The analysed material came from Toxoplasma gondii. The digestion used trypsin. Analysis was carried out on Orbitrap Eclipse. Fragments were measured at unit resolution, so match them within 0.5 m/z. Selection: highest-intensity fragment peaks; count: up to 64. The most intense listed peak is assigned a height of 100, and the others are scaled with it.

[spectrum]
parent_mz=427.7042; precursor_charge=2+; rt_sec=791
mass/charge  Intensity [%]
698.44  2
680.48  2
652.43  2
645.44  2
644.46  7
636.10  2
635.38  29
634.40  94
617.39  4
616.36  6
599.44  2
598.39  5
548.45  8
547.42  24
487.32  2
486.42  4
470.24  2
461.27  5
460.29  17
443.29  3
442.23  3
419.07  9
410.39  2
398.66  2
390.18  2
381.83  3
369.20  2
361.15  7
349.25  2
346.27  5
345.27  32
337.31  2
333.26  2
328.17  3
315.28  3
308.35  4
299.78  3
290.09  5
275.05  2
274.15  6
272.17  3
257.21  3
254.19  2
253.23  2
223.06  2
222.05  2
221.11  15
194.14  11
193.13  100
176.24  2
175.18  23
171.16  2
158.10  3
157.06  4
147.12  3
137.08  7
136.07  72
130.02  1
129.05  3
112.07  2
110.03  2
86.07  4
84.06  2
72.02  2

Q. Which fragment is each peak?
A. 136.07 (immonium Y); 175.18 (y1+); 193.13 (a2+); 221.11 (b2+); 257.21 (y2-NH3+); 290.09 (b3-H2O+); 345.27 (y3+); 419.07 (parent-H2O++); 442.23 (y4-H2O+); 443.29 (y4-NH3+); 460.29 (y4+); 461.27 (y4+ isotope); 547.42 (y5+); 548.45 (y5+ isotope); 616.36 (y6-H2O+); 634.40 (y6+); 635.38 (y6+ isotope)

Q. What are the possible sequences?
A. GYSSDAVR - secure, 99%

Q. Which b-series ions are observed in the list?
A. b2.